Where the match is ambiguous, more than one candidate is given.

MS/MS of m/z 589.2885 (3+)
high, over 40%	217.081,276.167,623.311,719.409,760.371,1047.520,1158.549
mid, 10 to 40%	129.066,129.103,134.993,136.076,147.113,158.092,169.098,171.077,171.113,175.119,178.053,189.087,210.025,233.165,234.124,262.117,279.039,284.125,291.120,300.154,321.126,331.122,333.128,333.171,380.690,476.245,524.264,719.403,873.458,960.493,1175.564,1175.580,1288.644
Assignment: TDNFLQSSLHFAETR (0.99)
Calculated mass: 1764.8431 Da
Error: +0.3 ppm
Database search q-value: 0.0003
From protein: Putative mitochondrial carnitine O-acetyltransferase (YAT1, P80235)
Residues: 413-427
Organism: Saccharomyces cerevisiae
Neutral mass: 1764.844 Da
Order not shown by the fragments: T1-D2, F4-L5, A12-E13
Matched peaks:
ion	m/z
y1	175.12
y2	276.17
y4	476.25
y5	623.31
y6	760.37
y6++	380.69
y7	873.46
y8	960.49
y9	1047.52
y9++	524.26
y10	1175.58
b2	217.08
b3	331.12
y1-NH3	158.09
y10-NH3	1158.55
a2	189.09
int(NF-CO)	234.12
int(NF)	262.12

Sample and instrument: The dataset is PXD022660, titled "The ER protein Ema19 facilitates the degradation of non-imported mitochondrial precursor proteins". The study covers Chlamydomonas reinhardtii and Saccharomyces cerevisiae. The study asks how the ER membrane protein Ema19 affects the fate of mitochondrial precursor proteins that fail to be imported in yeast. Sample conditions: material: cell lysate; medium: full medium with 2% glucose; extract: GFP-Trap co-immunoprecipitation, on-bead tryptic digest. For digestion, trypsin was used. The mass spectrometer was Q Exactive HF. Fragment peaks have been charge-reduced to 1+ wherever their charge could be determined.